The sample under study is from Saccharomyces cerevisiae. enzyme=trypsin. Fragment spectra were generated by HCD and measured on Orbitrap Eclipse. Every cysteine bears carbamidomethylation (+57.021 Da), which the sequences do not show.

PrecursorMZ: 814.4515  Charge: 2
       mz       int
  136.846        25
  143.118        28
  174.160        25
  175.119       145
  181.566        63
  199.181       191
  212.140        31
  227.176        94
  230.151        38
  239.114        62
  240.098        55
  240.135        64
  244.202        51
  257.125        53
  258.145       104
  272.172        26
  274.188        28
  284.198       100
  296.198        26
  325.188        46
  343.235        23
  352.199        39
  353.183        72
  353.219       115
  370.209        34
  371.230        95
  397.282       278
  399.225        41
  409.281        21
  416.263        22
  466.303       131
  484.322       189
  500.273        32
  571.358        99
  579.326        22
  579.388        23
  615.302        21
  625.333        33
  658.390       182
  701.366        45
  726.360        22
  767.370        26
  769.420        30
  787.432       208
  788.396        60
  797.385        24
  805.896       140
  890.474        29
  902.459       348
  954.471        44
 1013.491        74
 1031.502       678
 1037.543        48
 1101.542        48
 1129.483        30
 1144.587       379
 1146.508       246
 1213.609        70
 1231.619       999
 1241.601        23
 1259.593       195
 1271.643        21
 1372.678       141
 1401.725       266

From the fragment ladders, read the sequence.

Precursor m/z 814.4515 at 2+ works out to 1626.888 Da neutral mass.

y series (read from the C-terminus; start 19.018, water plus a proton):
y1 175.119: +156.101 = R
y2 274.188: +99.069 = V
y ion 571.358: +297.170 = a gap, left open
y ion 658.390: +87.032 = S
y ion 787.432: +129.042 = E
y ion 902.459: +115.027 = D
y ion 1031.502: +129.043 = E
y ion 1231.619: +200.117 = a gap that could be L/I + S, or T + V
y ion 1401.725: +170.106 = a gap that could be A + V, or G + L/I
Remainder from the last y ion to MH+: 226.17 = a mass that would fit L/I + L/I

Series: b; read from: N-terminus; start: a proton (1.007):
b2 227.176: +226.169 = a mass that would fit L/I + L/I
b ion 397.282: +170.106 = a gap that could be A + V, or G + L/I

So far the sequence reads [226.169 Da][170.106 Da][200.117 Da]EDES[297.170 Da]VR, with masses in place of the unread parts.

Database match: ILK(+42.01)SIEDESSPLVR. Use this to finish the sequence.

- IL: calculated 226.168, observed 226.169
- K(+42.01): calculated 170.106, observed 170.106
- SI: calculated 200.116, observed 200.117
- SPL: calculated 297.169, observed 297.170
The peptide's calculated mass is 1626.883 Da.

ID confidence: confident
Peak labels: 143.118 [imm(K(ac))], 175.119 [y(1)+], 199.181 [a(2)+], 227.176 [b(2)+], 230.151 [internal K(+42.01)S-CO], 240.135 [internal K(+42.01)S-H2O], 258.145 [internal K(+42.01)S], 274.188 [y(2)+], 284.198 [internal LK(+42.01)], 353.219 [internal LK(+42.01)S-H2O], 371.230 [internal LK(+42.01)S], 397.282 [b(3)+], 466.303 [b(4)-H2O+], 500.273 [internal K(+42.01)SIE], 571.358 [y(5)+], 579.388 [b(5)-H2O+], 658.390 [y(6)+], 701.366 [y(12)++], 769.420 [y(7)-H2O+], 787.432 [y(7)+], 902.459 [y(8)+], 1013.491 [y(9)-H2O+], 1031.502 [y(9)+], 1213.609 [y(11)-H2O+], 1231.619 [y(11)+], 1401.725 [y(12)+]
Further peaks fit a co-eluting peptide: QQIINEDYSSYLR, charge 2, m/z 814.90; its peaks: 257.125 [b(2)+], 370.209 [b(3)+], 625.333 [y(5)+], 788.396 [y(6)+], 1146.508 [y(9)+], 1259.593 [y(10)+], 1372.678 [y(11)+]